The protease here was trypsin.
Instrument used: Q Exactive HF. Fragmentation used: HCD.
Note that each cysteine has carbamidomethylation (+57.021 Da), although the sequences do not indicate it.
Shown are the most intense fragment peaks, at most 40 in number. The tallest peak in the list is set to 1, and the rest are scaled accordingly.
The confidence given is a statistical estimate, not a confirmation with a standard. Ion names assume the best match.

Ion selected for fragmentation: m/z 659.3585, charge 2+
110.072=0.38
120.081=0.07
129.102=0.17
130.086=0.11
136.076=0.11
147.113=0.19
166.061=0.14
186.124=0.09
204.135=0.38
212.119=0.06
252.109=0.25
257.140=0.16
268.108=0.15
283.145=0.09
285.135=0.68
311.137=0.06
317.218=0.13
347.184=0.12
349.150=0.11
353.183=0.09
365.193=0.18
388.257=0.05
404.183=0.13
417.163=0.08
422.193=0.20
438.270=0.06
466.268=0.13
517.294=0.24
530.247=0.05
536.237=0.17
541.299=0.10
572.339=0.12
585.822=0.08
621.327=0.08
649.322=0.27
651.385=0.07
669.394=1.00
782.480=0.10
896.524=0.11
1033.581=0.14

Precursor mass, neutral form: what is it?
The neutral mass is 1316.702 Da, from (m/z − 1.00728) × 2.

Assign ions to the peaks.
147.113 y(1)+ | 204.135 y(2)+ | 317.218 y(3)+ | 388.257 y(4)+ | 572.339 y(6)+ | 669.394 y(7)+ | 782.480 y(8)+ | 896.524 y(9)+ | 1033.581 y(10)+ | 517.294 y(10)++ | 585.822 y(11)++ | 285.135 b(2)+ | 422.193 b(3)+ | 536.237 b(4)+ | 649.322 b(5)+ | 129.102 y(1)-H2O+ | 130.086 y(1)-NH3+ | 186.124 y(2)-H2O+ | 651.385 y(7)-H2O+ | 404.183 b(3)-H2O+ | 257.140 a(2)+ | 621.327 a(5)+ | 252.109 internal-HN | 353.183 internal-PPSA | 365.193 internal-HNI | 466.268 internal-PPSAL | 110.072 immonium H | 120.081 immonium F

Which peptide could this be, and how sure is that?
FHHNIPPSALGK
Assignment confidence: almost certain, 99%

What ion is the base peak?
m/z 669.394: y(7)+, the last 7 residues (PPSALGK), charge 1+.

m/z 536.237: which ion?
The ion b(4)+ accounts for m/z 536.237: the first 4 residues (FHHN), charge 1+.

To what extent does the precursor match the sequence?
The m/z calculates to 659.3568, so the error is +2.6 ppm.